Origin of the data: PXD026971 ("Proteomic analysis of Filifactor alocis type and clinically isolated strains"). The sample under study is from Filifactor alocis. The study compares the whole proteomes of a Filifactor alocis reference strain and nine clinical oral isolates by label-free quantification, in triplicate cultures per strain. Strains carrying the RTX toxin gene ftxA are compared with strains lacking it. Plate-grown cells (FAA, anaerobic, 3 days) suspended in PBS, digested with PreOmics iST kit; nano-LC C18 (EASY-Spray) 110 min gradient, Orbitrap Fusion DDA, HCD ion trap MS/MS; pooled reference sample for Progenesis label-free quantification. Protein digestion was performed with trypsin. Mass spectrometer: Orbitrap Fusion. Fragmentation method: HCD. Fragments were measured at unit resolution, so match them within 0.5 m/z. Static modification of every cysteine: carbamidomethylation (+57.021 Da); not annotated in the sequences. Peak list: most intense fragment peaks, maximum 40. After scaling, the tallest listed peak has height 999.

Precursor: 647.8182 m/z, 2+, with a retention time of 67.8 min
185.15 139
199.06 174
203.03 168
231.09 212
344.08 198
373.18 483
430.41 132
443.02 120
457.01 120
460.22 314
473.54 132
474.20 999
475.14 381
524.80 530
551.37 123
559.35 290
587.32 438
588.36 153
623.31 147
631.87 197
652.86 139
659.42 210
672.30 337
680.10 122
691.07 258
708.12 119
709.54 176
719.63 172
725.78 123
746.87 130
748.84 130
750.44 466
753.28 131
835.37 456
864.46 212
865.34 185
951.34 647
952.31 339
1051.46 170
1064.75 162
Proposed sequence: DDLSNYITPTR (very high, 99%)
Formula: C55H87N15O21; Mass error: +1.4 ppm; Share of listed intensity explained: 48%; Bond coverage: 7 of 10; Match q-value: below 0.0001; Protein: CobQ/CobB/MinD/ParA nucleotide binding domain protein (HMPREF0389_01216, D6GSX9); Protein positions: 87-97; Protein's organism: Filifactor alocis; Measured neutral mass: 1293.622 Da
Annotated peaks:
185.15 139 unknown
199.06 174 unknown
203.03 168 a2
231.09 212 b2
344.08 198 b3
373.18 483 y3
430.41 132 unknown
443.02 120 unknown
457.01 120 unknown
460.22 314 unknown
473.54 132 unknown
474.20 999 y4
475.14 381 y4 isotope
524.80 530 unknown
551.37 123 unknown
559.35 290 unknown
587.32 438 y5
588.36 153 y5 isotope
623.31 147 unknown
631.87 197 unknown
652.86 139 unknown
659.42 210 unknown
672.30 337 unknown
680.10 122 unknown
691.07 258 unknown
708.12 119 b6
709.54 176 unknown
719.63 172 unknown
725.78 123 unknown
746.87 130 unknown
748.84 130 unknown
750.44 466 y6
753.28 131 unknown
835.37 456 unknown
864.46 212 y7
865.34 185 unknown
951.34 647 y8
952.31 339 y8 isotope
1051.46 170 unknown
1064.75 162 unknown